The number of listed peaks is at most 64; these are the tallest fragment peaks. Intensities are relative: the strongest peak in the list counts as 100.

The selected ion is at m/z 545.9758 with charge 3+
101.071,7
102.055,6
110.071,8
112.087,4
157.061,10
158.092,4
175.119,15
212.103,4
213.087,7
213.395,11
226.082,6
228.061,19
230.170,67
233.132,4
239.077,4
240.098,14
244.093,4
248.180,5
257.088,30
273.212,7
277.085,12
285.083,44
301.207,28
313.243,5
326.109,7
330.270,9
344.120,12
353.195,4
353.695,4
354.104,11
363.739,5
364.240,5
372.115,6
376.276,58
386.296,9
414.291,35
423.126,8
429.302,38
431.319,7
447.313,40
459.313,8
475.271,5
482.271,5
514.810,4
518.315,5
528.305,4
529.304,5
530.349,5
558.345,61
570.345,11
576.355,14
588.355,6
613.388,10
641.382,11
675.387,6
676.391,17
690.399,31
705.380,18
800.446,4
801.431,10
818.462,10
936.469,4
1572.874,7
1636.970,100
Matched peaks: 376.276 -> y1, 447.313 -> y2, 576.355 -> y3, 690.399 -> y4, 429.302 -> b2, 558.345 -> b3, 705.380 -> b4, 353.195 -> b4^2, 818.462 -> b5, 641.382 -> b4-CH4SO, 800.446 -> b5-H2O, 801.431 -> b5-NH3, 330.270 -> a1, 530.349 -> a3, 101.071 -> imm. Q, 102.055 -> imm. E, 230.170 -> intact tag
Possible sequences:
- K[+229.1629]AEM[+15.9949]LQNEAK[+229.1629] (0.98)
Modified residues: a TMT 6/10/11-plex tag on K1, oxidation on M4 and a TMT 6/10/11-plex tag on K10; Molecular formula: C64[13C]8H124N16[15N]2O22S; Calculated monoisotopic mass: 1634.9067 Da; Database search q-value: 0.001; Species: Homo sapiens

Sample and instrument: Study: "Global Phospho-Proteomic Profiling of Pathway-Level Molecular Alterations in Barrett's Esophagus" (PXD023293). Material from Homo sapiens was analysed. The proteins were cleaved with trypsin. Recorded on Q Exactive HF-X. The peak lists were processed by MaxQuant, which moves fragments of known charge to their 1+ m/z.